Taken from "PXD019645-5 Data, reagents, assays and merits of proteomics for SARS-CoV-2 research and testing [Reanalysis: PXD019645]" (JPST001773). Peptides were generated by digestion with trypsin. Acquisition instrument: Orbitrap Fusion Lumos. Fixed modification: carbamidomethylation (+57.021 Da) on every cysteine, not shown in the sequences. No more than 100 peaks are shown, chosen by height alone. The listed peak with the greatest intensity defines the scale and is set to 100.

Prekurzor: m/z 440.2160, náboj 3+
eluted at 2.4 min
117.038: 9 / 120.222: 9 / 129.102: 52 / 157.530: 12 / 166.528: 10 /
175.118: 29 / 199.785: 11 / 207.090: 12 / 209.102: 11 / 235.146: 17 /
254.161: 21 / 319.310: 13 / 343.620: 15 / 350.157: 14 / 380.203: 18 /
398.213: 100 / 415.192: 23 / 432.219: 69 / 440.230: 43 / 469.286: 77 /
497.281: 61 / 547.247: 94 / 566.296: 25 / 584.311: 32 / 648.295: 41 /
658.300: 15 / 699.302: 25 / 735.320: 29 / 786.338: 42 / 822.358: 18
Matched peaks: 398.21 = b4; 547.25 = y4; 469.29 = a5; 432.22 = y3; 497.28 = b5; 648.30 = y5; 584.31 = b6; 735.32 = y6; 175.12 = y1; 566.30 = b6-H2O; 415.19 = y3-NH3; 254.16 = b2; 822.36 = y7; 380.20 = b4-H2O
Suggested sequence: RPGSVSSTDQER
Est. probability: 0.99
Molecular formula: C51H87N19O22 | Theoretical neutral mass: 1317.6273 Da | Precursor error: -0.9 ppm | Intensity explained: 67% | Bonds covered: 8 of 11 | Observed mass: 1317.626 Da